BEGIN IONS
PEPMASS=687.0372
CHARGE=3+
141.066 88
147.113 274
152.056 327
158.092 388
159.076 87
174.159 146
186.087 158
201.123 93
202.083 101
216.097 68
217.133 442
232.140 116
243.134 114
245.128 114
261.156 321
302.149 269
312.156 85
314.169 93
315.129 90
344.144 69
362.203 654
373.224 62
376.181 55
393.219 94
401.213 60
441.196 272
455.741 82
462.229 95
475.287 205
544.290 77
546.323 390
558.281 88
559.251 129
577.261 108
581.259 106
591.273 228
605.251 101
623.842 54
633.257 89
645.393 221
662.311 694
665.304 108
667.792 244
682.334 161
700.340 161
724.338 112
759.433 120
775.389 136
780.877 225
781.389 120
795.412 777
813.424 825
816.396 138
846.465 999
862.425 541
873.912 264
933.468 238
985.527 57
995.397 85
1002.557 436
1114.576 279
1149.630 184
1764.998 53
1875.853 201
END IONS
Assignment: QLHAYSLPFGVSNVAISQK
Conf.: very strong
Alternatives: nothing close
Chemical formula: C94H147N25O27; Monoisotopic mass: 2058.0898 Da; Protein match: WD repeat-containing protein 46 (wdr-46, Q19873); Protein positions: 366-384; Species: Caenorhabditis elegans; Residues whose order the peaks leave open: Q1-S6, S17-Q18
Matched peaks: {"y1": 147.113, "y3": 362.203, "y4": 475.287, "y5": 546.323, "y6": 645.393, "y7": 759.433, "y8": 846.465, "y10": 1002.557, "y11": 1149.630, "y12^2": 623.842, "b6": 700.340, "b7": 813.424, "b8^2": 455.741, "b10": 1114.576, "y10-NH3": 985.527, "b6-H2O": 682.334, "b7-H2O": 795.412, "internal-SL": 201.123, "internal-SN": 202.083, "internal-SQ": 216.097, "internal-PF-CO": 217.133, "internal-PF": 245.128, "internal-PFG": 302.149}

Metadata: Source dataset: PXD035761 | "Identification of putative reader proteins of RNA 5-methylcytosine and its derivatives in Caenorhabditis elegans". Derived from Caenorhabditis elegans. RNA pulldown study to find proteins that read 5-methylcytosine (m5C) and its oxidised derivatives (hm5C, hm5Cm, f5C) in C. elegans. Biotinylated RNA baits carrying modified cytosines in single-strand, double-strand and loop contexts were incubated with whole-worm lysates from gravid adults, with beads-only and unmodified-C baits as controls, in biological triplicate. Sample details: material: whole worm lysate, RNA bait pulldown; time: gravid adult; medium: NGM plates with E. coli HB101. The proteins underwent trypsin digestion. Measured on Q Exactive. The software merged each recognised isotope cluster into one peak at charge 1.